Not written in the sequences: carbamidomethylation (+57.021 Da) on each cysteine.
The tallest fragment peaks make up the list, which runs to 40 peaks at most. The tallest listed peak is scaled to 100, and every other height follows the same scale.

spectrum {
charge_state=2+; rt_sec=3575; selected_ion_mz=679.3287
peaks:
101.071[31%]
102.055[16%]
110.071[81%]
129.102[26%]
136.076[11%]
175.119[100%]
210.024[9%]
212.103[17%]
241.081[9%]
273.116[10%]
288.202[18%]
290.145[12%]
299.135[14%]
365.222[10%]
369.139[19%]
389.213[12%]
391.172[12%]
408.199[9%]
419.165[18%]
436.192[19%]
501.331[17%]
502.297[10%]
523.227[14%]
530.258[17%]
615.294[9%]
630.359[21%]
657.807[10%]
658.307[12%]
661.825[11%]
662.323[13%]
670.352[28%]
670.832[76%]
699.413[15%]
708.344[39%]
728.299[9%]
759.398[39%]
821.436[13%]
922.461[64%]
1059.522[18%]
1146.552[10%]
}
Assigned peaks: 175.119 -> y1, 290.145 -> y2, 389.213 -> y3, 502.297 -> y4, 630.359 -> y5, 759.398 -> y6, 922.461 -> y7, 1059.522 -> y8, 530.258 -> y8^2, 1146.552 -> y9, 212.103 -> b2, 299.135 -> b3, 436.192 -> b4, 728.299 -> b6, 273.116 -> y2-17, 419.165 -> b4-17, 408.199 -> a4, 101.071 -> imm(Q), 102.055 -> imm(E), 110.071 -> imm(H), 136.076 -> imm(Y)
Peptide matches:
1) (+26)-QGSHYEQLVDR, 75%

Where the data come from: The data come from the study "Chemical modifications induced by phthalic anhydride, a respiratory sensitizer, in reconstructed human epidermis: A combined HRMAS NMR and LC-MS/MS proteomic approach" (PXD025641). Sampled organism(s): Homo sapiens. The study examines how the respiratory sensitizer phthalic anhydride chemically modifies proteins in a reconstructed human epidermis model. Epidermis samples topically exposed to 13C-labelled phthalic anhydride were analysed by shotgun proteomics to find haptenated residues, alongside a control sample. Sample conditions: material: reconstructed human epidermis; treatment: phthalic anhydride (13C). Digested with trypsin. For these measurements the instrument was Q Exactive HF.